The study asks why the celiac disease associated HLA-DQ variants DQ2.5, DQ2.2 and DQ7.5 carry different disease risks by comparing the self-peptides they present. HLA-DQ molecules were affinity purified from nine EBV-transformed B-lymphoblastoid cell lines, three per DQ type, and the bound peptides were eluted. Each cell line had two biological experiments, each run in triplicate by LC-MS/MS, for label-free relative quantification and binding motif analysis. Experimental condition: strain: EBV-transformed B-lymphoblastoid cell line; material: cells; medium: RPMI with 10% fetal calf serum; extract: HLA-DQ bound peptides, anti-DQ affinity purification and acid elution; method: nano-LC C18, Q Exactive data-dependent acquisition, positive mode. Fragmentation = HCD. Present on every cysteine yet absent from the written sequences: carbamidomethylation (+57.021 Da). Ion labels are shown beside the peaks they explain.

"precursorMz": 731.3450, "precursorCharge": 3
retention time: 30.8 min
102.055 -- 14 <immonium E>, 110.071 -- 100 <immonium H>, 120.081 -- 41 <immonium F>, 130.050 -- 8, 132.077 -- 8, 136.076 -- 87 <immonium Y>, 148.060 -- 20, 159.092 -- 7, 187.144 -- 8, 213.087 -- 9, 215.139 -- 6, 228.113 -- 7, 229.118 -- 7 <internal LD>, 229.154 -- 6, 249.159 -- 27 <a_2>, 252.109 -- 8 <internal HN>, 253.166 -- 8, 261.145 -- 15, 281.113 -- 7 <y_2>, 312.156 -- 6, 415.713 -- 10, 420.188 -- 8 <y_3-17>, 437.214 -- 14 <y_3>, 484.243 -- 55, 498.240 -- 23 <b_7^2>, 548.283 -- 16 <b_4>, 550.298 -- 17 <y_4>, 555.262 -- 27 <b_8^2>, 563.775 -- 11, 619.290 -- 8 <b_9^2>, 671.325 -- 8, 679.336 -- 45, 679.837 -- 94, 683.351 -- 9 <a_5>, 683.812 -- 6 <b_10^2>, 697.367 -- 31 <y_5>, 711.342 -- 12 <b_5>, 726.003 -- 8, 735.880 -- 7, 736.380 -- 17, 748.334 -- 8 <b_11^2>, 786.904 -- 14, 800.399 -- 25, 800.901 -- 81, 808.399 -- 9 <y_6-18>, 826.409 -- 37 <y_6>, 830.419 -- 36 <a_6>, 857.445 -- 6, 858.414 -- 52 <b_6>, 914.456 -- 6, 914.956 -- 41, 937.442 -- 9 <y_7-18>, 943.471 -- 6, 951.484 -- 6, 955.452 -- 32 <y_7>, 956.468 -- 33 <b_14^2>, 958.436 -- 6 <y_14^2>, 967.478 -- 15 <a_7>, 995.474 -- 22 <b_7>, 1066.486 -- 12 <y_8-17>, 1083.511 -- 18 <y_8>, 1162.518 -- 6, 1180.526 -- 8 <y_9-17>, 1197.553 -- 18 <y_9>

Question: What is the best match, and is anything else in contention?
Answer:
* YLDRYFHNQEEFLRFD - 99%

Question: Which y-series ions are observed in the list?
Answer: y2, y3, y4, y5, y6, y7, y8, y9 and y14.